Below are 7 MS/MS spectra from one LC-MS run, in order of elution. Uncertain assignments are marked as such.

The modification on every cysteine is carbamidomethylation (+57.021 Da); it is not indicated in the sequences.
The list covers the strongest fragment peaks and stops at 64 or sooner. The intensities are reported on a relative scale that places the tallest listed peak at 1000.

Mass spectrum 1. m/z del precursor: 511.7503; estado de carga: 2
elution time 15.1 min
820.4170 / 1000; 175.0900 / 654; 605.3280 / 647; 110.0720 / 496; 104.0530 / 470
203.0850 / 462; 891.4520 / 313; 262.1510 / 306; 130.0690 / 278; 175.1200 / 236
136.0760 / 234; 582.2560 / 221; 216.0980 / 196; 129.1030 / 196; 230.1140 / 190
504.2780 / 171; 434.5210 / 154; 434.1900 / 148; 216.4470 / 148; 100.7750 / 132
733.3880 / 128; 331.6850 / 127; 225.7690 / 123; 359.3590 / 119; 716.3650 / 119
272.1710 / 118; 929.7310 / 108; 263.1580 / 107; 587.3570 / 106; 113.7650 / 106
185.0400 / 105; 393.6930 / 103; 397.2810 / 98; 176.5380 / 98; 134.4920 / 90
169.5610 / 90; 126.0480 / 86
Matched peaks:
175.1200,y1 +R
262.1510,y2 +S
504.2780,y4 +IE
605.3280,y5 +T
733.3880,y6 +Q
820.4170,y7 +S
891.4520,y8 +A
203.0850,b2 +MA
716.3650,y6-NH3
175.0900,a2
216.0980,internal SQ
230.1140,internal QT
104.0530,immonium M
Rank 1: MASQTIESR (0.99)
Intensity explained: 58%; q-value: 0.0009; Protein match: ESX-5 secretion system protein EccC5 (eccC5, P9WNA5)

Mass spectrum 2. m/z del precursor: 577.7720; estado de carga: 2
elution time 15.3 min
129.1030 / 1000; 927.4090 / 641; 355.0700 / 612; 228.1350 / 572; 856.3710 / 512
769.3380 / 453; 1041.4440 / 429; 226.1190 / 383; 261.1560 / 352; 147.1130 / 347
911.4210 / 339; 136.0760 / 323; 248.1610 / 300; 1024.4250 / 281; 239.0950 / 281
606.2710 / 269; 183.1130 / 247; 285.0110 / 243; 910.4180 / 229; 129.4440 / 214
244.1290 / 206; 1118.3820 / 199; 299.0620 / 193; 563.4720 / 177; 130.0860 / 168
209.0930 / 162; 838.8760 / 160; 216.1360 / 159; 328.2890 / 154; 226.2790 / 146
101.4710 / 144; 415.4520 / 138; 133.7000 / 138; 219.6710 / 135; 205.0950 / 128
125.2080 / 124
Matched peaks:
147.1130,y1 +K
248.1610,y2 +T
606.2710,y5 +NED
769.3380,y6 +Y
856.3710,y7 +S
927.4090,y8 +A
1041.4440,y9 +N
228.1350,b2 +IN
129.1030,y1-H2O
130.0860,y1-NH3
1024.4250,y9-NH3
136.0760,immonium Y
Rank 1: INASYNEDTK (0.99)
Intensity explained: 50%; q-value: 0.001; Protein match: Dihydrolipoyllysine-residue acetyltransferase component of pyruvate dehydrogenase complex (dlaT, P9WIS7)

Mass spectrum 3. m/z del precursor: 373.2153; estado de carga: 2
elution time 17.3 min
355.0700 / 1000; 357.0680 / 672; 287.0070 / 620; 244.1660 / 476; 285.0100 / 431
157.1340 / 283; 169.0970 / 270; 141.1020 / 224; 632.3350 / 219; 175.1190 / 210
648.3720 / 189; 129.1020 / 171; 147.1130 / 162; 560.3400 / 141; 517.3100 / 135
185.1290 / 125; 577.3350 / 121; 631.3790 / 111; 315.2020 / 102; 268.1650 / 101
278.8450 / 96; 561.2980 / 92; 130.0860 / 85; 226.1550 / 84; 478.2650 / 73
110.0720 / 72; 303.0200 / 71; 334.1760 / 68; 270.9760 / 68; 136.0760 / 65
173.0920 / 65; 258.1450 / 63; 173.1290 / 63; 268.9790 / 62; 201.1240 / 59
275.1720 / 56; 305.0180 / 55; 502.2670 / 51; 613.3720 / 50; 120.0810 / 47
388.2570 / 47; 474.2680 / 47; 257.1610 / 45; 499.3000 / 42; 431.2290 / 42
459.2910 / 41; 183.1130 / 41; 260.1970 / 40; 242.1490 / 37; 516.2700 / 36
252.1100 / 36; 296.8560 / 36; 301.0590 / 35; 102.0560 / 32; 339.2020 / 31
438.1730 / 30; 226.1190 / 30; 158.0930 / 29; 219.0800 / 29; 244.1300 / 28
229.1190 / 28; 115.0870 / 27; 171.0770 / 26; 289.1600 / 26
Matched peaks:
147.1130,y1 +K
244.1660,y2 +P
315.2020,y3 +A
478.2650,y4 +Y
577.3350,y5 +V
648.3720,y6 +A
169.0970,b2 +PA
268.1650,b3 +V
431.2290,b4 +Y
502.2670,b5 +A
129.1020,y1-H2O
130.0860,y1-NH3
226.1550,y2-H2O
141.1020,a2
474.2680,a5
334.1760,internal AVY
136.0760,immonium Y
Rank 1: PAVYAPK (0.99)
Intensity explained: 29%; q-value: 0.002; Protein match: 3-oxoacyl-[acyl-carrier-protein] synthase 2 (kasB, P9WQD7)

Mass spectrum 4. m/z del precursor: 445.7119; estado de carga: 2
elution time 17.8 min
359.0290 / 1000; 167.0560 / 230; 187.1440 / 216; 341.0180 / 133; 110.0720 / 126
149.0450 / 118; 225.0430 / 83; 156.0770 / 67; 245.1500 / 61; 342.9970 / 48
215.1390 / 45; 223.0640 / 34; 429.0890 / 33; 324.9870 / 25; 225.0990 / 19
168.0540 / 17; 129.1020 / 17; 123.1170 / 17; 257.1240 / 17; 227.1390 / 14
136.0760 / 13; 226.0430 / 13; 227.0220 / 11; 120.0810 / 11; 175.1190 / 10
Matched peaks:
156.0770,y1 +H
257.1240,y2 +T
225.0990,b2 +HS
110.0720,immonium H
120.0810,immonium F
136.0760,immonium Y
Rank 1: HSVYFTH (0.25)

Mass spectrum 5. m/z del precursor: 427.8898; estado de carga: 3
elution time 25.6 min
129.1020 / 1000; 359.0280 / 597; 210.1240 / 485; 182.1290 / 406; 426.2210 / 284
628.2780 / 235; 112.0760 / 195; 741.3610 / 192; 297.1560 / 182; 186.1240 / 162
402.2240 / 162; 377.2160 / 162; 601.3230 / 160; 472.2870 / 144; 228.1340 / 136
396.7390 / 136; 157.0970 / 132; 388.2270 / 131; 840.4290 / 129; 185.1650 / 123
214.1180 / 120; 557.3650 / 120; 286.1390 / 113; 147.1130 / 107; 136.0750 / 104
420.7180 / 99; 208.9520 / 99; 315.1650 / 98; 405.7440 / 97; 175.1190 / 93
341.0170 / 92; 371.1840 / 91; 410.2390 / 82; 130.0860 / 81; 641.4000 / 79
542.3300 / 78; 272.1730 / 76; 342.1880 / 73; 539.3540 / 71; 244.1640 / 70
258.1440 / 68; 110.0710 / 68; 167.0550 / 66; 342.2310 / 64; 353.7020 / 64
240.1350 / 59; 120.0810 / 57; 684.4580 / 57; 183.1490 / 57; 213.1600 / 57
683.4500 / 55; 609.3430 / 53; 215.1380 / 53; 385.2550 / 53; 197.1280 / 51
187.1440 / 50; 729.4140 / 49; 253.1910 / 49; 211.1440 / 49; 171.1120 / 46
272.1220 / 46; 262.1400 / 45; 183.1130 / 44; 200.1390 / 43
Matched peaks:
175.1190,y1 +R
426.2210,y4 +HGG
628.2780,y6 +SN(deam)
741.3610,y7 +L
371.1840,y7^2
840.4290,y8 +V
420.7180,y8^2
157.0970,b2 +GV
272.1220,b3 +D
129.1020,a2
286.1390,internal DGI
110.0710,immonium H
Rank 1: GVDGIVLSN(deam)HGGR (0.98)
Intensity explained: 30%; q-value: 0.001; Protein match: Putative L-lactate dehydrogenase (lldD, P9WND5)

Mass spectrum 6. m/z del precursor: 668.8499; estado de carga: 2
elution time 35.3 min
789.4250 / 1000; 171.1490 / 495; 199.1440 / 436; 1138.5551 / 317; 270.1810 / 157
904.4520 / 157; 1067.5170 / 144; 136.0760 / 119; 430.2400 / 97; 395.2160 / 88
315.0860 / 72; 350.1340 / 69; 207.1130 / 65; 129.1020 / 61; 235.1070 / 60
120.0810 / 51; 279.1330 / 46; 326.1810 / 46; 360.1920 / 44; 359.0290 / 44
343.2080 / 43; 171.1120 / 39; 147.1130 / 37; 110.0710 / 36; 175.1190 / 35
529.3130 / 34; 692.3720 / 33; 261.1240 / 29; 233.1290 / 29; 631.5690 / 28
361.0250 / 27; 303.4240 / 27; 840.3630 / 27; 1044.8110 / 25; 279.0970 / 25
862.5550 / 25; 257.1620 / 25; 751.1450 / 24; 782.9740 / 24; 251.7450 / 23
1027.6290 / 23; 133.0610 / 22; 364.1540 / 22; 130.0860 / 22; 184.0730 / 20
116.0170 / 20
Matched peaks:
175.1190,y1 +R
343.2080,y3 +PA
430.2400,y4 +S
529.3130,y5 +V
692.3720,y6 +Y
789.4250,y7 +P
395.2160,y7^2
904.4520,y8 +D
1067.5170,y9 +Y
1138.5551,y10 +A
199.1440,b2 +VV
270.1810,b3 +A
326.1810,y3-NH3
171.1490,a2
171.1120,internal VA
207.1130,internal AY-CO
233.1290,internal PY-CO
235.1070,internal AY
261.1240,internal PY
279.0970,internal YD
350.1340,internal AYD
360.1920,internal PYV
136.0760,immonium Y
Rank 1: VVAYDPYVSPAR (0.99)
Intensity explained: 83%; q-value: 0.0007; Protein match: D-3-phosphoglycerate dehydrogenase (serA, P9WNX3)

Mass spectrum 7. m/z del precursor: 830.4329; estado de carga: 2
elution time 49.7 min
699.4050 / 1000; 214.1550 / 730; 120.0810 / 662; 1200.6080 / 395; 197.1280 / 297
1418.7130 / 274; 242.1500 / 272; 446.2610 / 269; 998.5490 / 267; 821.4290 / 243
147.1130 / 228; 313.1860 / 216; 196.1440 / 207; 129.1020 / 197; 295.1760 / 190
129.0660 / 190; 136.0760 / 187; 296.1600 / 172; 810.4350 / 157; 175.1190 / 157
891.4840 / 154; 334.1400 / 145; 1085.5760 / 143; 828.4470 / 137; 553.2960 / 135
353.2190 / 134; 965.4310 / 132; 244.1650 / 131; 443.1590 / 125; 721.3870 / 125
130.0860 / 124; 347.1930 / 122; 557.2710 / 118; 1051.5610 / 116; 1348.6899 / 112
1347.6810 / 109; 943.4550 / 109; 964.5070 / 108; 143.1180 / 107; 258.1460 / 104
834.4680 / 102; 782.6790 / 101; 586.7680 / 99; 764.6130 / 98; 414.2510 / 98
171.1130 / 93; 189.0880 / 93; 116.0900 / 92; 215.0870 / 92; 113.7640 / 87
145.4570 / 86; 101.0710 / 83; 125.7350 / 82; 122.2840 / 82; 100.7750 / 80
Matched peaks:
147.1130,y1 +K
347.1930,y3 +AE
446.2610,y4 +V
699.4050,y7 +PGV
828.4470,y8 +E
998.5490,y10 +GL
1085.5760,y11 +S
1200.6080,y12 +N(deam)
1347.6810,y13 +F
1418.7130,y14 +A
242.1500,b2 +QI
313.1860,b3 +A
129.1020,y1-H2O
130.0860,y1-NH3
258.1460,y2-H2O
810.4350,y8-H2O
295.1760,b3-H2O
296.1600,b3-NH3
557.2710,b5-H2O
943.4550,b9-H2O
101.0710,a1
214.1550,a2
821.4290,precursor-H2O^2
143.1180,internal GL-CO
171.1130,internal GL
334.1400,internal AFN(deam)
353.2190,internal PGVV
553.2960,internal PGVVAE
120.0810,immonium F
1348.6899,y13 iso1
Rank 1: QIAFN(deam)SGLEPGVVAEK (0.99)
Intensity explained: 69%; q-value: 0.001; Protein match: Chaperonin GroEL 2 (groEL2, P9WPE7)

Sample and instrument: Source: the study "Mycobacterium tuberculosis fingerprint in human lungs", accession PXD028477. Species listed for the study: Homo sapiens and Mycobacterium tuberculosis H37Rv. EBC lyophilised; 35 µg protein in 5% SDS, TCEP/chloroacetamide, S-Trap trypsin digestion; nanoLC C18 50 cm, 60 min gradient, Q Exactive HF-X DDA top12 HCD; Mascot search against human and M. tuberculosis H37Rv. Sample details: material: exhaled breath condensate; extract: total protein, trypsin digest. The sample was digested using trypsin. Which instrument? Q Exactive HF-X.